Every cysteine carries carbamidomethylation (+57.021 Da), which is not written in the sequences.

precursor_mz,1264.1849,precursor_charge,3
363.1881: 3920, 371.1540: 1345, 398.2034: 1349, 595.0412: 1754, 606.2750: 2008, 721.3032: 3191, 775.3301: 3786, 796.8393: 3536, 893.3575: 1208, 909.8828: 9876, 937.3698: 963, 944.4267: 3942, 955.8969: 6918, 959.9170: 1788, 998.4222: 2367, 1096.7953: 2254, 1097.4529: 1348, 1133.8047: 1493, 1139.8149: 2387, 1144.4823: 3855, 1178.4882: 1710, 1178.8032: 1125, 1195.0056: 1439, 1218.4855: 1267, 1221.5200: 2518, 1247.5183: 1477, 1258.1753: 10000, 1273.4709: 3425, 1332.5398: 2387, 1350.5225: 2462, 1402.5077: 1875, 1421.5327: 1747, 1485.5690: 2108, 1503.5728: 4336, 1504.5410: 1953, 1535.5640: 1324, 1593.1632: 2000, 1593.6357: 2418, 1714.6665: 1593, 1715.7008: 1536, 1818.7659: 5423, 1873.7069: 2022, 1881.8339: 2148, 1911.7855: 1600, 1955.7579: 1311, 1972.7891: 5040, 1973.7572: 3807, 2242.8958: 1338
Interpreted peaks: y3 (363.1881), int PGSE (371.1540), int PGDK (398.2034), y5 (606.2750), y6 (721.3032), y14++ (775.3301), y8 (893.3575), y17++ (909.8828), b17++ (937.3698), y32+++ (1139.8149), y22++ (1144.4823), y23++ (1195.0056), b24-H2O++ (1247.5183), precursor-H2O+++ (1258.1753), b11 (1273.4709), y12-H2O (1332.5398), y12 (1350.5225), b12 (1402.5077), b13-H2O (1485.5690), b13 (1503.5728), b30++ (1593.1632), b32++ (1714.6665), y17 (1818.7659), b17 (1873.7069), b18-NH3 (1955.7579), b18 (1972.7891)
Candidate sequences:
1. EEDEPEERSGDETPGSEVPGDKAAEEQGDDQDSEK (prob. 90%)
PTMs: none | Precursor mass error: -1.1 ppm | Protein match: Heterogeneous nuclear ribonucleoprotein U-like protein 2 (HNRNPUL2, Q1KMD3) | Species: Homo sapiens | Precursor neutral mass: 3789.533 Da | Order taken from the database: E1-D3, E4-D11, P14-E17, P19-D21, K22-A23, A24-Q27, G28-D29, Q31-D32, S33-K35

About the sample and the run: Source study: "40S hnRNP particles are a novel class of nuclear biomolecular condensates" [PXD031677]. Sample species: Homo sapiens. Proteolysis was carried out with trypsin.